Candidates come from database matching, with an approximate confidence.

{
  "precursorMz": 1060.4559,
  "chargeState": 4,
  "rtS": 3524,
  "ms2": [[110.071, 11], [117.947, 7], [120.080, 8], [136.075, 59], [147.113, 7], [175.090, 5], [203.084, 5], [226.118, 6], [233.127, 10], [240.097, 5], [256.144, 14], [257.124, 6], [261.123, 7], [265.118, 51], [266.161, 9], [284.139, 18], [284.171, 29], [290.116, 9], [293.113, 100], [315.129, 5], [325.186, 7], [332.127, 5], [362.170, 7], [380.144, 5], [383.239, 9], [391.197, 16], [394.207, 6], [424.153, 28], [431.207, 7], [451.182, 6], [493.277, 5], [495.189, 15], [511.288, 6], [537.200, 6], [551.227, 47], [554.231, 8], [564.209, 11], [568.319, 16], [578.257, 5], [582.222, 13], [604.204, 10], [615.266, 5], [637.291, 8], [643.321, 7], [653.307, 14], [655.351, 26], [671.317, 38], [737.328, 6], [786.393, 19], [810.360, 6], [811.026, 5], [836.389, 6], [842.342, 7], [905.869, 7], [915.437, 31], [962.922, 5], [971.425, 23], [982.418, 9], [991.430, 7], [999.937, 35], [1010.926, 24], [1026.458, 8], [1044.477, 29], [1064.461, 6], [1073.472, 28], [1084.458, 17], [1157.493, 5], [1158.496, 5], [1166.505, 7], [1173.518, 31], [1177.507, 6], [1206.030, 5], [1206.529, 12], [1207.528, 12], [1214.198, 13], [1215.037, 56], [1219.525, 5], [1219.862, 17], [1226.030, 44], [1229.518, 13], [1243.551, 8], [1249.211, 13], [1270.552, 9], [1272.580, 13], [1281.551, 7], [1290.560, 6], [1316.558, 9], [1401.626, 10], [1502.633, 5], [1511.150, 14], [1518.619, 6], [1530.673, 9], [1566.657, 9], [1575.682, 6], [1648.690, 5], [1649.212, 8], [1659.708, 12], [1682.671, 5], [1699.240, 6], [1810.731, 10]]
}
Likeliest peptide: YEMASPYTFQGEQQQPWFGPGQEEEVEEEMSGQVHK, carrying a sodium ion in place of a proton (+21.982 Da) at an undetermined site
Confidence: fairly confident, 90%
Ion assignments: 293.11 b2, 136.08 imm Y, 1215.04 y21^2, 265.12 a2, 999.94 y18^2, 1173.52 y10, 915.44 y8, 284.17 y2, 1044.48 y9, 1073.47 y19^2, 424.15 b3, 655.35 y6, 971.43 y17^2, 786.39 y7, 284.14 PW internal, 1219.86 y31^3, 568.32 y5, 495.19 b4, 256.14 PW-CO internal, 1511.15 y26^2, 582.22 b5, 1272.58 y11, 1206.53 y21-NH3^2, 1659.71 y14, 110.07 imm H, 564.21 b5-H2O, 1810.73 b15, 233.13 PY-CO internal, 1401.63 y12, 1530.67 y13, 290.12 MAS internal, 383.24 y3, 266.16 y2-H2O, 1270.55 y22-NH3^2, 1566.66 y27-NH3^2, 554.23 a5, 1026.46 y9-H2O, 120.08 imm F, 261.12 PY internal, 1166.51 y20^2, 431.21 PWF internal, 842.34 b7, 362.17 PYT internal, 147.11 y1, 991.43 y18-NH3^2, 257.12 QQ internal, 226.12 QP internal, 1064.46 y19-H2O^2, 810.36 y21^3, 1699.24 y29^2, 578.26 y10-H2O^2, 332.13 EMA internal, 1682.67 b14, 1502.63 y26-NH3^2, 315.13 GQE internal, 1206.03 y21-H2O^2, 203.08 MA internal, 175.09 MA-CO internal

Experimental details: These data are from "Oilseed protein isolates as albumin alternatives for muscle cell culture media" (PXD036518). Conditions of this sample: organism: Brassica napus; material: rapeseed protein isolate; extract: alkaline extraction, acid precipitation, soluble at pH 7.2, ultrafiltration 3 kDa. Digestion was done with trypsin. MS/MS on Orbitrap Exploris 480, fragmentation by HCD.